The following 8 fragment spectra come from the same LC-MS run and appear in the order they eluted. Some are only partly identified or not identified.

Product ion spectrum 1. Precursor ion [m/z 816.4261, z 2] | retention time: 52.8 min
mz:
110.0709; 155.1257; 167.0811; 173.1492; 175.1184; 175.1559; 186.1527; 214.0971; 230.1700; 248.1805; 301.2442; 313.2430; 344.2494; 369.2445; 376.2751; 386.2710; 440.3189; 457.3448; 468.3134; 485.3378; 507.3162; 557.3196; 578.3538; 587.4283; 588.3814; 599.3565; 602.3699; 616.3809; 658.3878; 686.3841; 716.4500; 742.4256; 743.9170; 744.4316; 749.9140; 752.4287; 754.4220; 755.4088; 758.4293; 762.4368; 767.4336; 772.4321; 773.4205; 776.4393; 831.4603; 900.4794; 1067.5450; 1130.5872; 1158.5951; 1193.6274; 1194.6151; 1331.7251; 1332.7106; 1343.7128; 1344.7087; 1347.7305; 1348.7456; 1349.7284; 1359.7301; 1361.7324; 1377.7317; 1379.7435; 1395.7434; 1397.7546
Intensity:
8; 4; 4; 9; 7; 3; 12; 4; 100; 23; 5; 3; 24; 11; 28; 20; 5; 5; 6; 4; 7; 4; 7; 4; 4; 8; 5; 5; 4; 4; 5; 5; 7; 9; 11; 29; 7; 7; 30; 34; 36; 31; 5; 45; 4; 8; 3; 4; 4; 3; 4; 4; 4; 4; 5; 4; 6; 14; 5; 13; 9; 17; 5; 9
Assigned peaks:
- 376.2751: y1 +K[TMT6plex]
- 507.3162: y2 +M
- 578.3538: y3 +A
- 762.4368: y5 +PS
- 386.2710: b1 +[TMT6plex]-R
- 485.3378: b2 +V
- 616.3809: b3 +M
- 744.4316: y5-H2O
- 831.4603: y6-H3PO4
- 468.3134: b2-NH3
- 599.3565: b3-NH3
- 686.3841: b4-NH3
- 772.4321: b5-H3PO4
- 1158.5951: b9-H3PO4
- 457.3448: a2
- 588.3814: a3
- 767.4336: precursor-H3PO4++
- 230.1700: tag ion
Proposed sequence: [TMT6plex]-RVMSS[Phospho]PSAMK[TMT6plex] [95%]
Mass error: +2.1 ppm
Explained intensity: 44%
Species: Homo sapiens
Precursor neutral mass: 1630.838 Da

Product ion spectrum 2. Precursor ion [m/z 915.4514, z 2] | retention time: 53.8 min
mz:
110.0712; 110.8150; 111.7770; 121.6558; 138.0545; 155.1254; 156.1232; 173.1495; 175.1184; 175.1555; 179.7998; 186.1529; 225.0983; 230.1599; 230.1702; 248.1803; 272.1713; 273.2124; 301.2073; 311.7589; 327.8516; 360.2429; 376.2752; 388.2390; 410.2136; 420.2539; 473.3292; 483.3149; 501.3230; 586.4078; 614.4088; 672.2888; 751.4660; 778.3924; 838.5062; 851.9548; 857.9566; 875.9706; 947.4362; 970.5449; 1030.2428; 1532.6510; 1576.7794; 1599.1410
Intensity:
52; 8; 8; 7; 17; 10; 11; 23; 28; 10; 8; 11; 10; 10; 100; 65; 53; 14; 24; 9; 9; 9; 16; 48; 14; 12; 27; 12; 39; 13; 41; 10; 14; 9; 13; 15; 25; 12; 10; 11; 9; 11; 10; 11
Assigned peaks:
- 175.1184: y1 +R
- 272.1713: y2 +P
- 301.2073: b1 +[TMT6plex]-A
- 388.2390: b2 +S
- 501.3230: b3 +L
- 614.4088: b4 +L
- 751.4660: b5 +H
- 483.3149: b3-H2O
- 273.2124: a1
- 360.2429: a2
- 473.3292: a3
- 586.4078: a4
- 225.0983: int HS
- 110.0712: immonium H
- 230.1702: tag ion
Proposed sequence: [TMT6plex]-ASLLHSMPTHSS[Phospho]PR [85%]; else [TMT6plex]-ASLLHSMPTHS[Phospho]SPR [5%]; else [TMT6plex]-ASLLHSMPT[Phospho]HSSPR [5%]
Mass error: +1.3 ppm
Explained intensity: 55%
Species: Homo sapiens
Precursor neutral mass: 1828.888 Da

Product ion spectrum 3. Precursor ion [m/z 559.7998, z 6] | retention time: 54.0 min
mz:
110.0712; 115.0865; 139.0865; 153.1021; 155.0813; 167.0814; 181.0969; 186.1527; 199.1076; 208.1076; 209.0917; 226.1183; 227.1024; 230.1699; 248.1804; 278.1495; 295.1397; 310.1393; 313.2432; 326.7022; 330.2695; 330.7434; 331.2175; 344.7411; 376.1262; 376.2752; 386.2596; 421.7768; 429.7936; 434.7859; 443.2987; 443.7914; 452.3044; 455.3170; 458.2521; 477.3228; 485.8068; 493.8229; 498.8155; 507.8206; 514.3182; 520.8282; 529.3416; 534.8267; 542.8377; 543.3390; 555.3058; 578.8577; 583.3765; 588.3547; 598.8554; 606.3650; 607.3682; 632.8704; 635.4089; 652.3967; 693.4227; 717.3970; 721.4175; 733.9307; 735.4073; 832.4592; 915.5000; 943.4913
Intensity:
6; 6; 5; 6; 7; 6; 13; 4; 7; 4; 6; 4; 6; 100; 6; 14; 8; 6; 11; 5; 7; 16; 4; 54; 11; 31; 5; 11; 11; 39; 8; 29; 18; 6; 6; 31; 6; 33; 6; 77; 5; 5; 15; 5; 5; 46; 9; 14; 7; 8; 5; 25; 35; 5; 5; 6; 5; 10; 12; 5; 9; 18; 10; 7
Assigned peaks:
- 376.2752: y1 +K[TMT6plex]
- 477.3228: y2 +T
- 606.3650: y3 +E
- 735.4073: y4 +E
- 832.4592: y5 +P
- 331.2175: b1 +[TMT6plex]-T
- 344.7411: b2++ +K[TMT6plex]
- 443.7914: b4++ +PT
- 507.8206: b5++ +Q
- 543.3390: b6++ +A
- 578.8577: b7++ +A
- 607.3682: b8++ +G
- 588.3547: y3-H2O
- 717.3970: y4-H2O
- 915.5000: y6-H3PO4
- 458.2521: y6-H3PO4++
- 555.3058: y8-H3PO4++
- 434.7859: b4-H2O++
- 498.8155: b5-H2O++
- 534.8267: b6-NH3++
- 598.8554: b8-NH3++
- 155.0813: int GP
- 181.0969: int PT-H2O
- 199.1076: int PT
- 209.0917: int PE-H2O
- 226.1183: int PQ
- 227.1024: int PE
- 376.1262: int PPT[Phospho]
- 455.3170: int K[TMT6plex]P
- 583.3765: int PQK[TMT6plex]
- 230.1699: tag ion
Proposed sequence: [TMT6plex]-TK[TMT6plex]PTQAAGPSS[Phospho]PQK[TMT6plex]PPT[Phospho]PEETK[TMT6plex] [80%]; else [TMT6plex]-TK[TMT6plex]PTQAAGPS[Phospho]SPQK[TMT6plex]PPT[Phospho]PEETK[TMT6plex] [15%]
Species: Homo sapiens
Precursor neutral mass: 3352.755 Da

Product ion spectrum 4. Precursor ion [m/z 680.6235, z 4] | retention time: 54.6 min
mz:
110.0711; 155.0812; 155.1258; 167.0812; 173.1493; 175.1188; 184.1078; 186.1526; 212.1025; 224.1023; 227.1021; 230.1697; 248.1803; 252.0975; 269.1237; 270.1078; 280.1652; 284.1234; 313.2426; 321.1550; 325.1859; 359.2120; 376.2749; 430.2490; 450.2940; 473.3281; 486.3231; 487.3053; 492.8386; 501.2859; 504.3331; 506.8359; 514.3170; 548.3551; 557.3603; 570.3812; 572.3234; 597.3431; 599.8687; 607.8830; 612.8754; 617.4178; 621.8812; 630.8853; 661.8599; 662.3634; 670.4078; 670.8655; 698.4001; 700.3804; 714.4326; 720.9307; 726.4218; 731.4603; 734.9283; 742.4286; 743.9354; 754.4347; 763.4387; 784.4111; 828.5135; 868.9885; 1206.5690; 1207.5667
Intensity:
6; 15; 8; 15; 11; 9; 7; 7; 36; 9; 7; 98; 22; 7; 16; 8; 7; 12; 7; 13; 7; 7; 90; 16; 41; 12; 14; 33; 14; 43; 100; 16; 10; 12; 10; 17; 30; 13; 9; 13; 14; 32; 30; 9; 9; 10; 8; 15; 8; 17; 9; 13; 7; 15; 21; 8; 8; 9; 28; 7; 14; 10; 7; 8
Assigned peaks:
- 376.2749: y1 +K[TMT6plex]
- 504.3331: y2 +Q
- 617.4178: y3 +I
- 731.4603: y4 +N
- 828.5135: y5 +P
- 670.8655: b7++
- 486.3231: y2-H2O
- 487.3053: y2-NH3
- 714.4326: y4-NH3
- 450.2940: b4-H3PO4++
- 506.8359: b5-H3PO4++
- 557.3603: b6-H3PO4++
- 597.3431: b6-H2O++
- 621.8812: b7-H3PO4++
- 661.8599: b7-H2O++
- 670.4078: b8-H3PO4++
- 734.9283: b9-H3PO4++
- 763.4387: b10-H3PO4++
- 868.9885: b12-H3PO4++
- 155.0812: int GP
- 184.1078: int PN-CO
- 212.1025: int PN
- 227.1021: int EP
- 269.1237: int GPN
- 284.1234: int PEG
- 325.1859: int PNI
- 230.1697: tag ion
- 662.3634: b7-H2O++ isotope
Proposed sequence: [TMT6plex]-K[TMT6plex]RSS[Phospho]ITEPEGPNGPNIQK[TMT6plex] [75%]; else [TMT6plex]-K[TMT6plex]RS[Phospho]SITEPEGPNGPNIQK[TMT6plex] [25%]
Species: Homo sapiens
Precursor neutral mass: 2718.465 Da

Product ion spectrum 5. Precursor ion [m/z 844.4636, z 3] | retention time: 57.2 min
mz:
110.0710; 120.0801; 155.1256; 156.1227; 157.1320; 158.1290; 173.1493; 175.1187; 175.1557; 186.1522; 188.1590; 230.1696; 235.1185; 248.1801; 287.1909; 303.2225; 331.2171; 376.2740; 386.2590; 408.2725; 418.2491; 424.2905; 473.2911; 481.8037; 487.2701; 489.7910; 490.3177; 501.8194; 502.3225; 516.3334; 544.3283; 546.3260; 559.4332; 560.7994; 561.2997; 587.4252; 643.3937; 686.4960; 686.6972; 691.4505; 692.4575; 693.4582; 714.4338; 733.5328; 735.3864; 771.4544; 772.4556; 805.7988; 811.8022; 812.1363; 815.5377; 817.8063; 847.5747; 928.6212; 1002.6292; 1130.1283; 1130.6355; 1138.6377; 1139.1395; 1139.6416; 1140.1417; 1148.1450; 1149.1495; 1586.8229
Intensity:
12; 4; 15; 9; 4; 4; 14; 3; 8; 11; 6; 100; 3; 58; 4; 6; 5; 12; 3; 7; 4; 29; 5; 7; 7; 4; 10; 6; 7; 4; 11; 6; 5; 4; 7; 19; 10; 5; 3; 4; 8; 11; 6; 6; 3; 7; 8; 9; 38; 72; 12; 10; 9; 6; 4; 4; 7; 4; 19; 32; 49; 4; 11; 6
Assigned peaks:
- 376.2740: y1 +K[TMT6plex]
- 490.3177: y3 +GG
- 847.5747: y4 +K[TMT6plex]
- 424.2905: y4++
- 481.8037: y5++ +D
- 546.3260: y6++ +E
- 587.4252: b1 +[TMT6plex]-K[TMT6plex]
- 686.4960: b2 +V
- 815.5377: b3 +E
- 408.2725: b3++
- 928.6212: b4 +L
- 473.2911: y3-NH3
- 1586.8229: b10-H3PO4
- 559.4332: a1
- 811.8022: precursor-H3PO4+++
- 230.1696: tag ion
- 812.1363: precursor-H3PO4+++ isotope
Proposed sequence: [TMT6plex]-K[TMT6plex]VELS[Phospho]ESEEDK[TMT6plex]GGK[TMT6plex] [55%]; else [TMT6plex]-K[TMT6plex]VELSES[Phospho]EEDK[TMT6plex]GGK[TMT6plex] [45%]
Species: Homo sapiens
Precursor neutral mass: 2530.369 Da

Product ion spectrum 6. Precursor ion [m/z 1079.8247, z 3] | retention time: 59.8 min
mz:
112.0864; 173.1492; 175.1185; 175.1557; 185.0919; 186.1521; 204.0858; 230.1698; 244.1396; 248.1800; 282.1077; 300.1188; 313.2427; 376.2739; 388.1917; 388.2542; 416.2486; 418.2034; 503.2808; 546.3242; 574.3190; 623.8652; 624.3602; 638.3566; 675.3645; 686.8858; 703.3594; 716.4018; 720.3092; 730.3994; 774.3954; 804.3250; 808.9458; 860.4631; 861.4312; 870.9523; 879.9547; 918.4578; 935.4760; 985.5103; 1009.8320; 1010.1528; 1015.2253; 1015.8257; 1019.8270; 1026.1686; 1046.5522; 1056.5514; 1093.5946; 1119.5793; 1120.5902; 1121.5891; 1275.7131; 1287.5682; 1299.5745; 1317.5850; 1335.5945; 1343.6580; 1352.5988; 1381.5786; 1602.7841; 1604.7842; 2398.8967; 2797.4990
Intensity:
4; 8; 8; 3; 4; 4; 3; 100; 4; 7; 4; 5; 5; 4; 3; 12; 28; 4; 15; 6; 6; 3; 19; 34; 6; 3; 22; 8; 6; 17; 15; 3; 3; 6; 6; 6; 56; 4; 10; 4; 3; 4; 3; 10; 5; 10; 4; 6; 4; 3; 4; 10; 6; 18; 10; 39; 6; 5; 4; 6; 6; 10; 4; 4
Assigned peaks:
- 175.1185: y1 +R
- 416.2486: b1 +[TMT6plex]-W
- 503.2808: b2 +S
- 574.3190: b3 +A
- 703.3594: b4 +E
- 774.3954: b5 +A
- 861.4312: b6 +S
- 918.4578: b7 +G
- 1275.7131: b8 +K[TMT6plex]
- 638.3566: b8++
- 686.8858: b9++ +P
- 730.3994: b10++ +S
- 879.9547: b13++ +PSD
- 244.1396: y2-H3PO4
- 418.2034: y4-H3PO4
- 1381.5786: y14-H3PO4
- 870.9523: b13-H2O++
- 388.2542: a1
- 546.3242: a3
- 675.3645: a4
- 282.1077: int PSD-H2O
- 300.1188: int PSD
- 112.0864: immonium R-NH3
- 230.1698: tag ion
Proposed sequence: [TMT6plex]-WSAEASGK[TMT6plex]PSPSDPGSGTATM[Oxidation]MNSSS[Phospho]R [65%]; else [TMT6plex]-WSAEASGK[TMT6plex]PSPSDPGSGTATM[Oxidation]MNS[Phospho]SSR [10%]; else [TMT6plex]-WSAEASGK[TMT6plex]PSPSDPGSGTATM[Oxidation]MNSS[Phospho]SR [10%]
Species: Homo sapiens
Precursor neutral mass: 3236.452 Da

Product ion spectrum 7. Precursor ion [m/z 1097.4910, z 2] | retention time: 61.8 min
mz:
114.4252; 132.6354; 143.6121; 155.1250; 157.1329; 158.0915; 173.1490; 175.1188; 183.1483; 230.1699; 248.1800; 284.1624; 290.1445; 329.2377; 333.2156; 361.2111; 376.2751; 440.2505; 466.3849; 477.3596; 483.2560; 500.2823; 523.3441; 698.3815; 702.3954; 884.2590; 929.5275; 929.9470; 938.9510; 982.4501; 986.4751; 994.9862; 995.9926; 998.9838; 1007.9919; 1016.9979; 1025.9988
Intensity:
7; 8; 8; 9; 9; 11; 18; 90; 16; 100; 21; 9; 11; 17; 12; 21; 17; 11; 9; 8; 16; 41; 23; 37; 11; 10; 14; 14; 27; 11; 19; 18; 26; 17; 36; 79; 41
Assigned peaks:
- 175.1188: y1 +R
- 290.1445: y2 +D
- 500.2823: y4 +PL
- 698.3815: y6 +PT
- 361.2111: b1 +[TMT6plex]-M
- 158.0915: y1-NH3
- 483.2560: y4-NH3
- 333.2156: a1
- 230.1699: tag ion
Proposed sequence: [TMT6plex]-MSC[Carbamidomethyl]FSRPSM[Oxidation]S[Phospho]PTPLDR [70%]; else [TMT6plex]-MSC[Carbamidomethyl]FSRPS[Phospho]M[Oxidation]SPTPLDR [5%]; else [TMT6plex]-MSC[Carbamidomethyl]FS[Phospho]RPSM[Oxidation]SPTPLDR [5%]
Precursor neutral mass: 2192.967 Da

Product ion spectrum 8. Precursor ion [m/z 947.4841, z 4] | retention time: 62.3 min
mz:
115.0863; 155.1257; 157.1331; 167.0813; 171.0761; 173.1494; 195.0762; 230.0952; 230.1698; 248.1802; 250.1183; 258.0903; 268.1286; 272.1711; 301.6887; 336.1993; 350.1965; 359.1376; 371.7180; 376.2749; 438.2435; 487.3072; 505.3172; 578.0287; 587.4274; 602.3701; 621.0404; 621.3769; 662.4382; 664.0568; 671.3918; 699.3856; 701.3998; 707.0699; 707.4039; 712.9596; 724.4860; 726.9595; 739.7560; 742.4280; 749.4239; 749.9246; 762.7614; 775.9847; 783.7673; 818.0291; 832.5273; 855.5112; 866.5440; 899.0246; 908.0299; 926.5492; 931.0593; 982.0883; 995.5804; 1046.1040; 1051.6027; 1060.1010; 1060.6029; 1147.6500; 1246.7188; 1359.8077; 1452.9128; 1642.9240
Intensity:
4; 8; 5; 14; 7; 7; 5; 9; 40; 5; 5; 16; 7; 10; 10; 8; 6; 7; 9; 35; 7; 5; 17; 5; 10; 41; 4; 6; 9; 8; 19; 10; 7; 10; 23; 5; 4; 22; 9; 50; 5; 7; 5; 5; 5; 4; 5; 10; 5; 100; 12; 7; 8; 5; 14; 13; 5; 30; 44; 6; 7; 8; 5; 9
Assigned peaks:
- 376.2749: y1 +K[TMT6plex]
- 505.3172: y2 +E
- 602.3701: y3 +P
- 301.6887: y3++
- 587.4274: b1 +[TMT6plex]-K[TMT6plex]
- 724.4860: b2 +H
- 662.4382: b5++ +IK[TMT6plex]E
- 1452.9128: b6 +E
- 726.9595: b6++
- 487.3072: y2-H2O
- 671.3918: y4-H3PO4
- 336.1993: y4-H3PO4++
- 742.4280: y5-H3PO4
- 371.7180: y5-H3PO4++
- 855.5112: y6-H3PO4
- 926.5492: y7-H3PO4
- 866.5440: b9-H3PO4++
- 931.0593: b10-H3PO4++
- 995.5804: b11-H3PO4++
- 1060.1010: b12-H3PO4++
- 359.1376: int PC[Carbamidomethyl]T
- 230.1698: tag ion
- 1060.6029: b12-H3PO4++ isotope
Proposed sequence: [TMT6plex]-K[TMT6plex]HIK[TMT6plex]EEPLS[Phospho]EEEPC[Carbamidomethyl]TSTAIAS[Phospho]PEK[TMT6plex] [99%]
Mass error: +1.6 ppm
Explained intensity: 50%
Species: Homo sapiens
Precursor neutral mass: 3785.907 Da

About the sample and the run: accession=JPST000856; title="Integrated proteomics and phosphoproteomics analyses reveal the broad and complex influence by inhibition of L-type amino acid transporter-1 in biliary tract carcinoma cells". Taxon: Homo sapiens. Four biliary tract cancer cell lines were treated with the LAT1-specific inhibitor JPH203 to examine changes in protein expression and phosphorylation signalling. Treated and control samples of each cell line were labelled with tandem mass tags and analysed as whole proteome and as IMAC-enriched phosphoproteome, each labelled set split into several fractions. Experimental condition: strain: HuCCT1; material: biliary tract cancer cells; extract: IMAC phosphopeptide enrichment. The enzyme used for digestion was trypsin. Source instrument: Q Exactive.